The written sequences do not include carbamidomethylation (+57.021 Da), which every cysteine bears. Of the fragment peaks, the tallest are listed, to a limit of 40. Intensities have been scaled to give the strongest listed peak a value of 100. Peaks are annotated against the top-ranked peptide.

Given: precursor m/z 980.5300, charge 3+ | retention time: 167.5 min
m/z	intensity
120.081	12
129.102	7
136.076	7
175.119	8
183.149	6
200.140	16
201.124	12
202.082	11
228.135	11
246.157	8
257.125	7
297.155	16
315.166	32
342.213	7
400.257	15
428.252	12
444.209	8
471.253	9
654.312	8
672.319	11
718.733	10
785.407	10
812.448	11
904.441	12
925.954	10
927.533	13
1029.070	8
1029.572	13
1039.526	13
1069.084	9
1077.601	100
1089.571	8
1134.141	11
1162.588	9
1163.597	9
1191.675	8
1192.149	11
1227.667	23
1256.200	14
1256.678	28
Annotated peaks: Y immonium 136.076; y1 175.119; int NI-CO 200.140; b2 201.124; int SN 202.082; int NI 228.135; y2 246.157; b3-H2O 297.155; b3 315.166; a4 400.257; b4 428.252; y9-NH3 2+ 444.209; b6-H2O 654.312; b6 672.319; b7 785.407; y9 904.441; y19 2+ 1029.070; y19 2+ isotope 1029.572; y20-NH3 2+ 1069.084; y20 2+ 1077.601; y21 2+ 1134.141; y22 2+ 1191.675; y12 1227.667
Peptide call: ISNIEDLPPLYTLNKPLLSGISNAEAR isolated at M+1
Certainty: very likely
Lower-ranked matches: ISNIEDLPPLYTLN[Deamidated]KPLLSGISNAEAR - long shot
Formula: C131H216N34O42; Calculated monoisotopic mass: 2937.5811 Da; Share of listed intensity explained: 67%; Bonds covered: 11 of 26; From protein: Double-stranded RNA-specific editase 1 (ADARB1, P78563); Position in protein: 604-630; Species: Homo sapiens; Precursor neutral mass: 2938.568 Da (M+1 peak)

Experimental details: The sample was taken from Homo sapiens. Experimental condition: material: prostate tissue, FFPE radical prostatectomy; method: Super-SILAC spike-in standard, Q Exactive; extract: whole cell protein extract, FASP digest, SAX fractionation. Cleavage enzyme: trypsin. The fragmentation method was HCD.